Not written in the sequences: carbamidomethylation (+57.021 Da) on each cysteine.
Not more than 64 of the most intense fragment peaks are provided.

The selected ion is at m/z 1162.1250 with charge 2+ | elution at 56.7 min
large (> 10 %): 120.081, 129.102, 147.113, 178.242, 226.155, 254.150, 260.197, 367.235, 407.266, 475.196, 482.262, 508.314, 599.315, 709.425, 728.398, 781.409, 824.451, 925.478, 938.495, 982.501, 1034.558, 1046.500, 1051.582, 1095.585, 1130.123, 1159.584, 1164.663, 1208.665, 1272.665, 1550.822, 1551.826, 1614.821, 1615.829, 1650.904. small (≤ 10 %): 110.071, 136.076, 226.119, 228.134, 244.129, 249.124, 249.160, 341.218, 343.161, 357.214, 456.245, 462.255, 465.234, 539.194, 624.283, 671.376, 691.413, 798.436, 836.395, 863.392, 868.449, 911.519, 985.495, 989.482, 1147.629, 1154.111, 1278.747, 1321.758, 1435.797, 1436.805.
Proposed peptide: (+26)-NLLDKVDNLIIGGGM(ox)GYTFIK (confidence 80%)
Measured neutral mass: 2322.235 Da
Interpreted peaks: 147.11: y1, 260.20: y2, 407.27: y3, 508.31: y4, 671.38: y5, 728.40: y6, 989.48: y9, 1046.50: y10, 1159.58: y11, 1272.67: y12, 1614.82: y15, 254.15: b2, 367.24: b3, 482.26: b4, 709.43: b6, 824.45: b7, 938.50: b8, 1051.58: b9, 1164.66: b10, 129.10: y1-H2O, 925.48: y9-CH4SO, 982.50: y10-CH4SO, 1095.59: y11-CH4SO, 1208.67: y12-CH4SO, 1321.76: y13-CH4SO, 1435.80: y14-CH4SO, 1550.82: y15-CH4SO, 465.23: b4-NH3, 691.41: b6-H2O, 1034.56: b9-NH3, 1147.63: b10-NH3, 226.16: a2, 1130.12: parent-CH4SO(2+), 228.13: NL internal, 244.13: DK internal, 249.12: TF internal, 341.22: NLI internal, 343.16: DNL internal, 357.21: LDK internal, 456.25: DNLI internal, 120.08: imm F, 136.08: imm Y, 1436.81: y14-CH4SO 13C, 1551.83: y15-CH4SO 13C, 1615.83: y15 13C

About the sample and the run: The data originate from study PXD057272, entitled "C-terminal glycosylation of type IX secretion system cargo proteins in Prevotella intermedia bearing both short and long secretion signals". Origin (species): Prevotella intermedia ATCC 25611 = DSM 20706. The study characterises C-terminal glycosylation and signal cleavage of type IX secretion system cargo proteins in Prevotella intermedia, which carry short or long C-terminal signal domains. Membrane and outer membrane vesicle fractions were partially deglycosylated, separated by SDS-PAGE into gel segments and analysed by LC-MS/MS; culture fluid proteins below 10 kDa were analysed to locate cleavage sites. Experimental condition: strain: ATCC 25611; medium: brain-heart infusion and tryptic soy broth with hemin, vitamin K and cysteine; time: 24 h growth. The protein sample was treated with trypsin for digestion. Tandem mass spectra were obtained on Orbitrap Fusion Lumos.